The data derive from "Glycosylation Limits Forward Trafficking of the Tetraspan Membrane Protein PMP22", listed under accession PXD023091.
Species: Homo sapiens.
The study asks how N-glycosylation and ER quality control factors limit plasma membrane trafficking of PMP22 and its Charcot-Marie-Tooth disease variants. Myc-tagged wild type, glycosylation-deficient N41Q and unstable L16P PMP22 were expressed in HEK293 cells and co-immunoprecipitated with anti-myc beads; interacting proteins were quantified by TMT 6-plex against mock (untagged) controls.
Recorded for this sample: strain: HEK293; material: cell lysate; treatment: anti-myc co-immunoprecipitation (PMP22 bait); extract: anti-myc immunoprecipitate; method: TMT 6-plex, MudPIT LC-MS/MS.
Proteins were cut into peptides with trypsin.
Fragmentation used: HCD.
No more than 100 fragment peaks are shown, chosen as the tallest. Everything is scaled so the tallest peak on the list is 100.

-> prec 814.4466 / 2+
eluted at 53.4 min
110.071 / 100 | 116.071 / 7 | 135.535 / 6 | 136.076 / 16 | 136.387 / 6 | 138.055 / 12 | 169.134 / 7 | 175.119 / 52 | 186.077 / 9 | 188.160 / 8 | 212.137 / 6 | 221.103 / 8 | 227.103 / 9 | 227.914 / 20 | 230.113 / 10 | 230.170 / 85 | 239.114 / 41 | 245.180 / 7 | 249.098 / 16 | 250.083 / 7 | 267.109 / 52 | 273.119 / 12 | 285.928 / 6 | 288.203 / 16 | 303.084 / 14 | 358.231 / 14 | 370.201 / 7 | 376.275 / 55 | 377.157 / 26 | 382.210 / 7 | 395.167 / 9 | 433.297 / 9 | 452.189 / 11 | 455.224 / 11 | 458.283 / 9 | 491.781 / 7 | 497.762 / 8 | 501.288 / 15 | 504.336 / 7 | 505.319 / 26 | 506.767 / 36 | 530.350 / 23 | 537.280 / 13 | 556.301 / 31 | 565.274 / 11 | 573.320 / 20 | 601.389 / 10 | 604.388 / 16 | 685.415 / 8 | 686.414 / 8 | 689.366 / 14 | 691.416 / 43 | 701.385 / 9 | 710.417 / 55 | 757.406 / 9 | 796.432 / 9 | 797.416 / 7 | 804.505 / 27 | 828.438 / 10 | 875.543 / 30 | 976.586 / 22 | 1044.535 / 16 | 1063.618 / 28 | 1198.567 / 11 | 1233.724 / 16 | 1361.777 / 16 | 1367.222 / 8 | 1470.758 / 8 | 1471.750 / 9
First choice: HEQGLSTALSVEK(+229.16)
Reliability: 99%
Modified residues: a TMT 6/10/11-plex tag on K13
Intensity explained: 50%
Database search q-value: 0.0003
Neutral mass: 1626.879 Da
Residues whose order the peaks leave open: H1-E2
Peak identities: immonium H 110.071, intact tag 230.170, y_1 376.275, b_2 267.109, y_4 691.416, a_2 239.114, y_6 875.543, y_8 1063.618, y_5 804.505, y_2 505.319, b_3-H2O 377.157, y_7 976.586, y_10 1233.724, b_2-H2O 249.098, y_3 604.388, y_11 1361.777, a_5 537.280, b_5 565.274, b_4 452.189, b_3 395.167